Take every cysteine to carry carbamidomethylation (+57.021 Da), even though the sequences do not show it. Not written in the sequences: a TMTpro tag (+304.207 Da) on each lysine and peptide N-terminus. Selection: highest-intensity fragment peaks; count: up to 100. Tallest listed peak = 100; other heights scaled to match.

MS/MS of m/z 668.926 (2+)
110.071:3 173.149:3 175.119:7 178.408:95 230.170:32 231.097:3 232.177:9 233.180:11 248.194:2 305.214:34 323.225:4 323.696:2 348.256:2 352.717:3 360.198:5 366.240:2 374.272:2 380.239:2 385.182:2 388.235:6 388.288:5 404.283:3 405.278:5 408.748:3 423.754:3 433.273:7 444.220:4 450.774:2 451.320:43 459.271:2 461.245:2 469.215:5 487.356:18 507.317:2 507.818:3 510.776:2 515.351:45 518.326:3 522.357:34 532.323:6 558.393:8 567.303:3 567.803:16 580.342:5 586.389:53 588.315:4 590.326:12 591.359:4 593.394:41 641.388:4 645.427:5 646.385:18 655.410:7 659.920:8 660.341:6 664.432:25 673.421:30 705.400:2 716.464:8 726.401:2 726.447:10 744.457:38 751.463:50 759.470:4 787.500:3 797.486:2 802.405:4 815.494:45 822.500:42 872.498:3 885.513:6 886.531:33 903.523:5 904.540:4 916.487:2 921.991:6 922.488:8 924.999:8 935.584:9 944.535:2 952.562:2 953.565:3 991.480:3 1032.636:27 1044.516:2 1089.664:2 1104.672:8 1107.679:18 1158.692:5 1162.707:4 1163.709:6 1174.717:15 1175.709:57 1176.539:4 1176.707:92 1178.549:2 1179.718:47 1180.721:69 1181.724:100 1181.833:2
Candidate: PLASAAAK (confidence 0.99)
Molecular formula: C48[13C]14H107N11[15N]4O16 | Matched intensity: 41% | Bonds covered: 7 of 7 | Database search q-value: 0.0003 | Source protein: Transportin-3 (TNPO3, Q9Y5L0) | Position in protein: 514-521 | Observed mass: 1335.837 Da
Annotation: b3+ at 586.389 | y5+ at 751.463 | b2+ at 515.351 | b6+ at 815.494 | y1+ at 451.320 | y6+ at 822.500 | y3+ at 593.394 | b5+ at 744.457 | y2+ at 522.357 | cleaved tag at 305.214 | b7+ at 886.531 | b4+ at 673.421 | y4+ at 664.432 | a2+ at 487.356 | b5-H2O+ at 726.447 | y7+ at 935.584 | a3+ at 558.393 | precursor-H2O++ at 659.920 | a5+ at 716.464 | b4-H2O+ at 655.410 | a4+ at 645.427 | a6+ at 787.500 | b6-H2O+ at 797.486 | a1+ at 374.272

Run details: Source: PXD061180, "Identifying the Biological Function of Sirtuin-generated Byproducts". The sample was taken from Homo sapiens. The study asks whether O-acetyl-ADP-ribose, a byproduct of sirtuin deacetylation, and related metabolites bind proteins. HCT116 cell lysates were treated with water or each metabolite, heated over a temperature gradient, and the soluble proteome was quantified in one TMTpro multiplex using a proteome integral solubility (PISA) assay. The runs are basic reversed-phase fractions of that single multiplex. Recorded for this sample: strain: HCT116; material: cell lysate; extract: soluble fraction after 48-58 °C heat gradient; multiplexed treatments: water control, O-acetyl-ADP-ribose, ADP-ribose, nicotinamide, NAD, AMP (1 mM each). Proteins were proteolysed with trypsin. The measurements used Orbitrap Fusion Lumos as the mass spectrometer and HCD for fragmentation.